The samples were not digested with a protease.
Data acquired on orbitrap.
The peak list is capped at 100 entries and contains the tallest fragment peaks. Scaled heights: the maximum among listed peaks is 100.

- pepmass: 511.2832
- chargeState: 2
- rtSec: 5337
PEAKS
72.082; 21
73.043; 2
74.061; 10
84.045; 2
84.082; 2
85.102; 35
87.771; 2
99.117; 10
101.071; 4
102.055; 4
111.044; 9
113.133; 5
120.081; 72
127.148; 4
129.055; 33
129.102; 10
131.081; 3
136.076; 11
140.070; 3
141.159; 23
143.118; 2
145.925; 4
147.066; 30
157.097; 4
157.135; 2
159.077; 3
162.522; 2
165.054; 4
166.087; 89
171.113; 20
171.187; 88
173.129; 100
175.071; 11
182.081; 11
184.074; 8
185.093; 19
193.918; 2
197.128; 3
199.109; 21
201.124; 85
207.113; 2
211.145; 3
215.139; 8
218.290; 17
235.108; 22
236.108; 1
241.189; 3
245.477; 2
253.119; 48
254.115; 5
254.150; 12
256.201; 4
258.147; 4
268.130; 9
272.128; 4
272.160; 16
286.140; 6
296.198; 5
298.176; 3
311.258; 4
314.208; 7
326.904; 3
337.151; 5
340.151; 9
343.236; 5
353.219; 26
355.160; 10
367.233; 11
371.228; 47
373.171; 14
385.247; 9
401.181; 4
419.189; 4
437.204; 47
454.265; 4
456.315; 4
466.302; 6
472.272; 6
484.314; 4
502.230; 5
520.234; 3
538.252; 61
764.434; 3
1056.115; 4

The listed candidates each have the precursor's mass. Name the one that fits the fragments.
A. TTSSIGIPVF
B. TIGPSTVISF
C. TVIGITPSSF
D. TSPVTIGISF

The answer is C, TVIGITPSSF.

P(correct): 99%
Identified fragments: 72.082 = immonium V, 74.061 = a1, 120.081 = immonium F, 143.118 = IG-CO internal, 157.097 = PS-CO internal, 166.087 = y1, 171.113 = IG internal, 173.129 = a2, 175.071 = SS internal, 185.093 = PS internal, 197.128 = IT-H2O internal, 199.109 = TP internal, 201.124 = b2, 215.139 = IT internal, 235.108 = y2-H2O, 253.119 = y2, 254.150 = GIT-H2O internal, 268.130 = TPS-H2O internal, 272.160 = GIT internal, 286.140 = TPS internal, 296.198 = b3-H2O, 314.208 = b3, 340.151 = y3, 343.236 = a4, 353.219 = b4-H2O, 371.228 = b4, 373.171 = TPSS internal, 385.247 = IGIT internal, 419.189 = y4-H2O, 437.204 = y4, 456.315 = a5, 466.302 = b5-H2O, 484.314 = b5, 538.252 = y5